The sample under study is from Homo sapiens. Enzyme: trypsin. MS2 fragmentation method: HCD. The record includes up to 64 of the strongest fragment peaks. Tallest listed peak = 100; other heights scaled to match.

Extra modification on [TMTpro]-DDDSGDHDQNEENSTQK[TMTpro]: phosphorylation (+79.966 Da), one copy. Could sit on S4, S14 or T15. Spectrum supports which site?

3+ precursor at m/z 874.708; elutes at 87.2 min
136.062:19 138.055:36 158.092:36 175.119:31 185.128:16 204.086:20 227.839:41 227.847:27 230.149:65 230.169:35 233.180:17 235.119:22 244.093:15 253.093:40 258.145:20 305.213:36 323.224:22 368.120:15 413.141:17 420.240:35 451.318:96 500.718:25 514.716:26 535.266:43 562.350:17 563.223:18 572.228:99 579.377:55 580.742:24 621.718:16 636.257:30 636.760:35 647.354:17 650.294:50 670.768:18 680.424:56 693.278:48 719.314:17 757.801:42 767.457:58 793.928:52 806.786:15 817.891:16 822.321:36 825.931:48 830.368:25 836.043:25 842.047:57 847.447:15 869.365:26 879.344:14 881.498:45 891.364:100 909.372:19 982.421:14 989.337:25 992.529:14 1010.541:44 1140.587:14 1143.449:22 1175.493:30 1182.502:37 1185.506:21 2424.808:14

ion(s): y4 at 767.457, y5 at 881.498 and y6 at 1010.541 | fits: S4 | does not fit: S14. S4, not T15, is consistent with y3 at 680.424, y4 at 767.457 and y5 at 881.498. Assigned site S4: [TMTpro]-DDDS[Phospho]GDHDQNEENSTQK[TMTpro].

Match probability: 99%
Peak labels: internal DQ at 244.093; internal DH at 253.093; intact tag at 305.213; internal DHD at 368.120; b1 at 420.240; y1 at 451.318; b7-H3PO4(2+) at 514.716; b2 at 535.266; y2-NH3 at 562.350; b8-H3PO4(2+) at 572.228; y2 at 579.377; b9-H3PO4(2+) at 636.257; b9-H3PO4(2+)+i at 636.760; b3 at 650.294; y3 at 680.424; b10-H3PO4(2+) at 693.278; b4-H3PO4 at 719.314; b11-H3PO4(2+) at 757.801; y4 at 767.457; b11(2+) at 806.786; b12-H3PO4(2+) at 822.321; p-H3PO4(3+) at 842.047; b13-H3PO4(2+) at 879.344; y5 at 881.498; b6-H3PO4 at 891.364; b6 at 989.337; y6-H2O at 992.529; y6 at 1010.541; b8-H3PO4 at 1143.449